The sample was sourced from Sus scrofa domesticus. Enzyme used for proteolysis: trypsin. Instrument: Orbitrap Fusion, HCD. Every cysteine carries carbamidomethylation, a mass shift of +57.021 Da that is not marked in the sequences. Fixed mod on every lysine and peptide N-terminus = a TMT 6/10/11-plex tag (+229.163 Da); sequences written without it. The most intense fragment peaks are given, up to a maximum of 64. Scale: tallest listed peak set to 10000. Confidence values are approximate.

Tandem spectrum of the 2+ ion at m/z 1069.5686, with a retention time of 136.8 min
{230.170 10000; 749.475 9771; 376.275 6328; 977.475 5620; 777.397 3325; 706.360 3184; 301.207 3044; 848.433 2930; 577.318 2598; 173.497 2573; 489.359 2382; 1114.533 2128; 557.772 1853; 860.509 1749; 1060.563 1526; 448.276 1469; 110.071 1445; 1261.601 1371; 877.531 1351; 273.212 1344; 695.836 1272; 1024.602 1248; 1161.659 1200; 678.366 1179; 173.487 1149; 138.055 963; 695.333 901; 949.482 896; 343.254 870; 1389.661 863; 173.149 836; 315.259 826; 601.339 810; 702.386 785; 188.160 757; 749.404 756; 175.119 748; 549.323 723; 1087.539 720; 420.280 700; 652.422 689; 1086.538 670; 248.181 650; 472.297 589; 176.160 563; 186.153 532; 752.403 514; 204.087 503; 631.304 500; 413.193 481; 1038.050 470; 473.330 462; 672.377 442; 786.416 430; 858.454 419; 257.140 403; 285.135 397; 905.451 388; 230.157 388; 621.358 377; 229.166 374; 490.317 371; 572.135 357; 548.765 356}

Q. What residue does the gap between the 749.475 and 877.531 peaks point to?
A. The residue matching the gap of 128.056 is glutamine (Q), residue mass 128.059.

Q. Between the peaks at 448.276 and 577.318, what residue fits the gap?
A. The match is glutamate (E): gap 129.042, residue mass 129.043.

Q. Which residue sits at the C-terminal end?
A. That is lysine (K).

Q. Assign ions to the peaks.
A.
110.07 → imm(H)
230.17 → cleaved tag
257.14 → internal-HF-CO
273.21 → a1+
285.14 → internal-HF
301.21 → b1+
376.28 → y1+
413.19 → internal-HFQ
420.28 → a2+
448.28 → b2+
489.36 → y2+
548.77 → b8-H2O++
549.32 → a3+
557.77 → b8++
577.32 → b3+
631.30 → b9++
652.42 → y3+
678.37 → a4+
695.33 → b10++
695.84 → b10++ isotope
706.36 → b4+
749.40 → a5+
749.48 → y4+
777.40 → b5+
848.43 → b6+
860.51 → y5-NH3+
877.53 → y5+
949.48 → a7+
977.48 → b7+
1024.60 → y6+
1060.56 → precursor-H2O++
1086.54 → a8+
1087.54 → a8+ isotope
1114.53 → b8+
1161.66 → y7+
1261.60 → b9+
1389.66 → b10+

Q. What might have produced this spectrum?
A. AFEEAAEHFQPYIK - confident
Probably co-isolated: LEEAGGATSVQIEMNK (2+, m/z 1068.07): b2+ 472.30, y2+ 490.32, b3+ 601.34, y3+ 621.36, b4+ 672.38, b6+ 786.42